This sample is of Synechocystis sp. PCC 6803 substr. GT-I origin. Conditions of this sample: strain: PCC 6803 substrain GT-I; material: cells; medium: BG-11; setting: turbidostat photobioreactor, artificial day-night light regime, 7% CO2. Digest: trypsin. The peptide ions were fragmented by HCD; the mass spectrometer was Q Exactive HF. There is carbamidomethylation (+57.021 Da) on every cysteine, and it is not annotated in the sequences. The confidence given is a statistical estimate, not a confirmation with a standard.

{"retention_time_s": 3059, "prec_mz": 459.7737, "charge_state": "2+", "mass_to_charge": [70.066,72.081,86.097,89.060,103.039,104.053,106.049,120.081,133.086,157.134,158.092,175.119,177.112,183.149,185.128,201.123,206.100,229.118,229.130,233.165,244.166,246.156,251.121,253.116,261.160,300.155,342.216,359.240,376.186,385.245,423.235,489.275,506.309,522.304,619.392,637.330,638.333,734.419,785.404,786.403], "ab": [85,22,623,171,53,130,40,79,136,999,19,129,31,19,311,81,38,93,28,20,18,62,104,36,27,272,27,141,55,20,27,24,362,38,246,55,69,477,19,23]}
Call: ALDLFLAR
Estimated confidence: 99%
Close rivals: -
Calculated mass: 917.5335 Da | Error: -0.7 ppm | Protein: Sll0572 protein (sll0572, P74734) | Residues: 452-459
Identified fragments:
- immonium L/I, 86.097
- immonium F, 120.081
- a2, 157.134
- y1-NH3, 158.092
- y1, 175.119
- b2, 185.128
- internal LD-CO, 201.123
- internal LD, 229.118
- y2-NH3, 229.130
- internal LF-CO, 233.165
- y2, 246.156
- internal LF, 261.160
- b3, 300.155
- y3-NH3, 342.216
- y3, 359.240
- internal DLF, 376.186
- y4, 506.309
- y5, 619.392
- y6, 734.419